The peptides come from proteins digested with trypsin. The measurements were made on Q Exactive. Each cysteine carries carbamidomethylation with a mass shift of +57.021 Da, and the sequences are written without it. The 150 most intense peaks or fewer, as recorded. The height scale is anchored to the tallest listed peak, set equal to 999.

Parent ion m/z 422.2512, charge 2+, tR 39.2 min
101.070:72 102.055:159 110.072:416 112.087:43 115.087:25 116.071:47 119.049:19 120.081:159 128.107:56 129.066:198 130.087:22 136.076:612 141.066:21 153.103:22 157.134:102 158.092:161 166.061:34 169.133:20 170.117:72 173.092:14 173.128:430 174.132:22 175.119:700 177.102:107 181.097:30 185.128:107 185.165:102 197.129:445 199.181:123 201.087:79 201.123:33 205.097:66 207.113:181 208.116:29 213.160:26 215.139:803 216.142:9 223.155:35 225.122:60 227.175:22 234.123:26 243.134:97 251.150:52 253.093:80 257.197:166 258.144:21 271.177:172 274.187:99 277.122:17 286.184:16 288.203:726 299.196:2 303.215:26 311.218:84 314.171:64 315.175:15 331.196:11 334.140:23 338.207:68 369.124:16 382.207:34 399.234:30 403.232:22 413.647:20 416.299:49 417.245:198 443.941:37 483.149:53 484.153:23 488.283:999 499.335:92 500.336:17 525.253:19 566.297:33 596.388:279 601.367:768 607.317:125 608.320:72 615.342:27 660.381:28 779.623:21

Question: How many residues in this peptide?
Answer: It has 7 residues.

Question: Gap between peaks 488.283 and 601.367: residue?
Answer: Gap 113.084: leucine or isoleucine (L/I), residue mass 113.084.

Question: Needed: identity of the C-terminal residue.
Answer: Arginine (R)

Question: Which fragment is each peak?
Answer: 175.12 (y_1 +R); 288.20 (y_2 +I); 417.25 (y_3 +E); 488.28 (y_4 +A); 601.37 (y_5 +I); 243.13 (b_2 +EI); 158.09 (y_1-NH3); 271.18 (y_2-NH3); 399.23 (y_3-H2O); 225.12 (b_2-H2O); 338.21 (b_3-H2O); 102.06 (a_1); 215.14 (a_2); 157.13 (int. IA-CO); 173.09 (int. AE-CO); 185.13 (int. IA); 199.18 (int. II-CO); 201.09 (int. AE); 227.18 (int. II); 314.17 (int. IAE); 112.09 (Imm-R-NH3); 216.14 (a_2 isotope); 315.18 (int. IAE isotope)

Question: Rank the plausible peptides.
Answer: EIIAEIR
Posterior probability: 0.99
Other contenders: nothing close

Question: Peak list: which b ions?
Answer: b2.

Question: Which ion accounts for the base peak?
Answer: The signal at m/z 488.283 corresponds to y_4, namely the last 4 residues (AEIR), charge 1+.